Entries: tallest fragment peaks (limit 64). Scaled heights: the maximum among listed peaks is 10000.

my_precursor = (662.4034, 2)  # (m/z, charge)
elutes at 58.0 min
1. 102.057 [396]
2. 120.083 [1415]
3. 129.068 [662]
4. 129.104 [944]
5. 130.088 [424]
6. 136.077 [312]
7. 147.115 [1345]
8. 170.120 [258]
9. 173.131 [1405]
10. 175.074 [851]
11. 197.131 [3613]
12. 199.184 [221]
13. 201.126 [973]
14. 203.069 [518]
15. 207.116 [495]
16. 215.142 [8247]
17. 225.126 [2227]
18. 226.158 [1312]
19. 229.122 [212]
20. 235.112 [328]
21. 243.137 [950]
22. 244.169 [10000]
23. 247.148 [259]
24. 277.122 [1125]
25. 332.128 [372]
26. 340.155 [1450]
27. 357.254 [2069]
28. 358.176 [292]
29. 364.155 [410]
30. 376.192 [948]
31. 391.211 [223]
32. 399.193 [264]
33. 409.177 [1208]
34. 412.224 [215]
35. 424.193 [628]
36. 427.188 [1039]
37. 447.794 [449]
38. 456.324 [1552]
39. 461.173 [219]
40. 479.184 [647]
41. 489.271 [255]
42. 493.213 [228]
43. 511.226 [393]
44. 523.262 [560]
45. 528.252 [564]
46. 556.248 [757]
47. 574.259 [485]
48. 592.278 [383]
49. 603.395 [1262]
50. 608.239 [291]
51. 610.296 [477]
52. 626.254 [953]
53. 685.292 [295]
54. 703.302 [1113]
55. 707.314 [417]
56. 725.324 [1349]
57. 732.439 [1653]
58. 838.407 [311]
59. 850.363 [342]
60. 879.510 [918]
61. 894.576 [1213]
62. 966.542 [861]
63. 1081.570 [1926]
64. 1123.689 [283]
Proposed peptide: SLAGTPDLLPVLK - 0.90
Mods: none
Precursor mass error: +8.5 ppm
Share of listed intensity explained: 28%
Bond coverage: 4 of 12
Observed mass: 1322.792 Da
Residues whose order the peaks leave open: S1-L2, A3-T5, P6-L9, P10-L12
Identified fragments: 244.169 a3; 456.324 y4; 173.131 a2; 147.115 y1; 894.576 y8; 201.126 b2; 129.104 y1-H2O; 447.794 y8²⁺; 130.088 y1-NH3; 1123.689 y11; 412.224 b5-H2O

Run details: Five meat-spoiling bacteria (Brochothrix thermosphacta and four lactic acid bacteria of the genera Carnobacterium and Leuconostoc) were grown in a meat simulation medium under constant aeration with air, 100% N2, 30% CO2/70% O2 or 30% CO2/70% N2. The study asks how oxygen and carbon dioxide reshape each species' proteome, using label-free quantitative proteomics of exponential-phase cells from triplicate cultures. Recorded for this sample: material: bacterial cells; medium: meat simulation medium; time: exponential growth phase. The proteins underwent trypsin digestion. Instrument: Q Exactive HF-X, HCD.